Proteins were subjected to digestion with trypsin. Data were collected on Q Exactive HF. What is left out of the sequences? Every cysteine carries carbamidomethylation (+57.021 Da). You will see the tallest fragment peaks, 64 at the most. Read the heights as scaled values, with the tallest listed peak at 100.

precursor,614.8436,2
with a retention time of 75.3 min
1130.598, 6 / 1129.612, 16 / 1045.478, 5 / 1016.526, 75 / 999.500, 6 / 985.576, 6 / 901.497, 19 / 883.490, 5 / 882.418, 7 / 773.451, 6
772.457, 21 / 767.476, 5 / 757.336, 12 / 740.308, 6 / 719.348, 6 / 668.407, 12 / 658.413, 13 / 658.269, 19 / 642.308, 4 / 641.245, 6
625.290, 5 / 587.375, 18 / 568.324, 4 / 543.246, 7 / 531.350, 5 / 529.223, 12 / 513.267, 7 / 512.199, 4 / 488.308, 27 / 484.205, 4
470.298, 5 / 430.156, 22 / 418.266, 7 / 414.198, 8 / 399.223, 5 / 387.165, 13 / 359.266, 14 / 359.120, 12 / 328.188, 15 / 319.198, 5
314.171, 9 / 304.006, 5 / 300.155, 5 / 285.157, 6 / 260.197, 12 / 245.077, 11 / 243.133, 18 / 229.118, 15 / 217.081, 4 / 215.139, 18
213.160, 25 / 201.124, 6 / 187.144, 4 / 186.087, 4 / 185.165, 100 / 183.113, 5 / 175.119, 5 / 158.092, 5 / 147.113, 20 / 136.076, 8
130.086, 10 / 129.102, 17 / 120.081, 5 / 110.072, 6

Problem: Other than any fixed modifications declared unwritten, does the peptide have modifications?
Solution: No, there is none to report.

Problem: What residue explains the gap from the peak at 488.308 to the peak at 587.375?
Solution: A residue mass of 99.068, that of valine (V), matches the observed gap of 99.067.

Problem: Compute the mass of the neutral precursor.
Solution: The calculation (m/z − 1.00728) × 2 returns 1227.673 Da.

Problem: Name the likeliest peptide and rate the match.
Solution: VLDENAVEVIK
Estimated probability: 99%
Alternative assignments: none found

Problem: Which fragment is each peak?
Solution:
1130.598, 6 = none / 1129.612, 16 = y10 / 1045.478, 5 = none / 1016.526, 75 = y9 / 999.500, 6 = y9-17 / 985.576, 6 = none / 901.497, 19 = y8 / 883.490, 5 = y8-18 / 882.418, 7 = none / 773.451, 6 = none
772.457, 21 = y7 / 767.476, 5 = none / 757.336, 12 = none / 740.308, 6 = none / 719.348, 6 = none / 668.407, 12 = none / 658.413, 13 = y6 / 658.269, 19 = none / 642.308, 4 = b6 / 641.245, 6 = none
625.290, 5 = none / 587.375, 18 = y5 / 568.324, 4 = none / 543.246, 7 = none / 531.350, 5 = none / 529.223, 12 = none / 513.267, 7 = none / 512.199, 4 = none / 488.308, 27 = y4 / 484.205, 4 = none
470.298, 5 = y4-18 / 430.156, 22 = internal DENA / 418.266, 7 = none / 414.198, 8 = internal ENAV / 399.223, 5 = internal AVEV / 387.165, 13 = none / 359.266, 14 = y3 / 359.120, 12 = internal DEN / 328.188, 15 = b3 / 319.198, 5 = none
314.171, 9 = none / 304.006, 5 = none / 300.155, 5 = internal AVE / 285.157, 6 = internal NAV / 260.197, 12 = y2 / 245.077, 11 = internal DE / 243.133, 18 = none / 229.118, 15 = internal LD / 217.081, 4 = internal DE-28 / 215.139, 18 = none
213.160, 25 = b2 / 201.124, 6 = internal LD-28 / 187.144, 4 = none / 186.087, 4 = internal NA / 185.165, 100 = a2 / 183.113, 5 = none / 175.119, 5 = none / 158.092, 5 = internal NA-28 / 147.113, 20 = y1 / 136.076, 8 = none
130.086, 10 = y1-17 / 129.102, 17 = y1-18 / 120.081, 5 = none / 110.072, 6 = none
Likely co-fragmented peptide: LEAFVHIVTAK (2+, m/z 614.36): b2 243.133, b3 314.171, y3 319.198, y4 418.266, y5 531.350, y6 668.407, y7 767.476